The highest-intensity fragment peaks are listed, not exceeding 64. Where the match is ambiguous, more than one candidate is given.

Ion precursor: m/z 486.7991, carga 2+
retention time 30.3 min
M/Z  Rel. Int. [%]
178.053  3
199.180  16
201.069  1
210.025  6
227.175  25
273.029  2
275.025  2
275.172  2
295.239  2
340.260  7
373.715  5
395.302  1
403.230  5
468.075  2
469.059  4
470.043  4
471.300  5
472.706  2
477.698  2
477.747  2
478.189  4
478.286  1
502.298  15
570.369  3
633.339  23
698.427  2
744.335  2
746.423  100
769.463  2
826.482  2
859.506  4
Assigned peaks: 275.172: y3 +AGK, 403.230: y4 +Q, 502.298: y5 +V, 633.339: y6 +M, 746.423: y7 +L, 373.715: y7 2+, 859.506: y8 +L, 227.175: b2 +IL, 340.260: b3 +L, 471.300: b4 +M, 570.369: b5 +V, 698.427: b6 +Q, 769.463: b7 +A, 826.482: b8 +G, 199.180: a2, 478.286: precursor-NH3 2+
Proposed sequence: ILLMVQAGK [0.99]
Mods: none | Elemental formula: C44H81N11O11S | Calculated mass: 971.5838 Da | Share of listed intensity explained: 84% | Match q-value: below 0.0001 | Protein: 6-phosphogluconate dehydrogenase, decarboxylating (gnd, Q931R3) | Protein's organism: Staphylococcus aureus | Observed mass: 971.584 Da | Residues the ladder does not order: none

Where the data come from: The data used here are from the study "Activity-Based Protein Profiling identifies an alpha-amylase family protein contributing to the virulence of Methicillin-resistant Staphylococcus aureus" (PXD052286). Organism(s): Staphylococcus aureus. Conditions of this sample: strain: USA300 JE2; material: cells; medium: tryptic soy agar with 100 mM MgCl2; time: 24 h growth; extract: streptavidin enrichment of probe-labelled proteins. enzyme=trypsin. Peptides were fragmented with CID and the spectra were recorded on LTQ Orbitrap.